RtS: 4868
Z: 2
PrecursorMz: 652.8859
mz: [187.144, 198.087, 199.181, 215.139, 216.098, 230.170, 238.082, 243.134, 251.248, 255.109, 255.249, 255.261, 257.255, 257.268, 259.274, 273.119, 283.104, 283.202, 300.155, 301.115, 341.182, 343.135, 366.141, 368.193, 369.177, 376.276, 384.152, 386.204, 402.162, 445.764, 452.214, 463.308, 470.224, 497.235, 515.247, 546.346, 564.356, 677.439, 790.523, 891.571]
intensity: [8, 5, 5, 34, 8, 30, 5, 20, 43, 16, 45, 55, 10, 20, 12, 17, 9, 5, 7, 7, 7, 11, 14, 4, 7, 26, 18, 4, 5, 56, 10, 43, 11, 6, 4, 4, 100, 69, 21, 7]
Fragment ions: 198.087 = internal NT-18; 215.139 = a2; 216.098 = internal NT; 230.170 = cleaved tag; 243.134 = b2; 255.109 = internal GNT-18; 273.119 = internal GNT; 283.104 = internal EGN-18; 300.155 = b3; 301.115 = internal EGN; 376.276 = y1; 386.204 = internal GNTL; 402.162 = internal EGNT; 463.308 = y2; 497.235 = b5-18; 515.247 = b5; 546.346 = y3-18; 564.356 = y3; 677.439 = y4; 790.523 = y5; 891.571 = y6
Ranking:
  IEGNTLITSK(+229.16) [very high]
Molecular formula: C54[13C]4H102N13[15N]O19 | Calculated monoisotopic mass: 1303.7550 Da | Cleavages seen: 8 of 9 | Protein: Saxitoxin and tetrodotoxin-binding protein 2-like (A0A3Q2C8W8) | Residues: 101-110

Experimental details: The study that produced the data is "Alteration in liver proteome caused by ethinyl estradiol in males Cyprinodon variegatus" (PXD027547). Species: Cyprinodon variegatus. The sample: run type: fraction series; material: liver; sex: male; TMT mix: 5 ethinyl estradiol 100 ng/L pools and 5 solvent control (DMSO) pools; time: 7 days exposure. The proteins underwent trypsin digestion. Mass spectrometer: LTQ Orbitrap Elite.